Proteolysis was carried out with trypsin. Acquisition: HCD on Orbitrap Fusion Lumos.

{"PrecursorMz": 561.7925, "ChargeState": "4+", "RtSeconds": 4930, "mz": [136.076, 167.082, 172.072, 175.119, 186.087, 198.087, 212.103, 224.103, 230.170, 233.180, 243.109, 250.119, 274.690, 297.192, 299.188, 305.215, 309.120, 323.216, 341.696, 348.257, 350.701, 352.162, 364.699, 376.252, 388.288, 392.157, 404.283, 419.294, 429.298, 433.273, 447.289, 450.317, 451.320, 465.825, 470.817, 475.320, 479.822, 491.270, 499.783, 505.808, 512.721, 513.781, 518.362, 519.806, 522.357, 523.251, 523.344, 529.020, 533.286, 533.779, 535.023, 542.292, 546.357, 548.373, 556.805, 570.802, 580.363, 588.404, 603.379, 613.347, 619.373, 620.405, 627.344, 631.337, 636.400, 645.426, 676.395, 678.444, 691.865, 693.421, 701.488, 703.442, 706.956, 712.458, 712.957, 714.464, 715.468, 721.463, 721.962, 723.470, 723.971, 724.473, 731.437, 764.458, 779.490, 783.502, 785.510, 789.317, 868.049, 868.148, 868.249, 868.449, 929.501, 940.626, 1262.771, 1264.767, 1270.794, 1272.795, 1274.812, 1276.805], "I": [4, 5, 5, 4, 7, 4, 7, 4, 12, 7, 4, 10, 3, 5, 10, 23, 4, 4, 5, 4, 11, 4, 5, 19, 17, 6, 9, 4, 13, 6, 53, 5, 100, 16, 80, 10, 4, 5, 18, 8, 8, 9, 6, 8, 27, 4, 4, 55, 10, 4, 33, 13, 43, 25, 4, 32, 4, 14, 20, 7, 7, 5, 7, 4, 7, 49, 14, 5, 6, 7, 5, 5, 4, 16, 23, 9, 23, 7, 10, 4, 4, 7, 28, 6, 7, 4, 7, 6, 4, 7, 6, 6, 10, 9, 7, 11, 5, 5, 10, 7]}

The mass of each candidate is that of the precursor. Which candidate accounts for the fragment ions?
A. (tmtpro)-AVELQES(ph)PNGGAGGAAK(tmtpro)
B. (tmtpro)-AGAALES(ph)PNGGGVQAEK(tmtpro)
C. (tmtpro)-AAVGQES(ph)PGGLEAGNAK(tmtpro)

C: (tmtpro)-AAVGQES(ph)PGGLEAGNAK(tmtpro). Matched b and y ions by option: 4 for A, 4 for B and 10 for C.

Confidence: confident
Peak labels:
  451.320 y1
  522.357 y2
  636.400 y3
  693.421 y4
  764.458 y5
  376.252 b1
  447.289 b2
  546.357 b3
  603.379 b4
  731.437 b5
  619.373 y3-NH3
  676.395 y4-NH3
  929.501 b7-H3PO4
  348.257 a1
  419.294 a2
  518.362 a3
  703.442 a5
  212.103 internal PGG
  243.109 internal AGN
  305.215 tag ion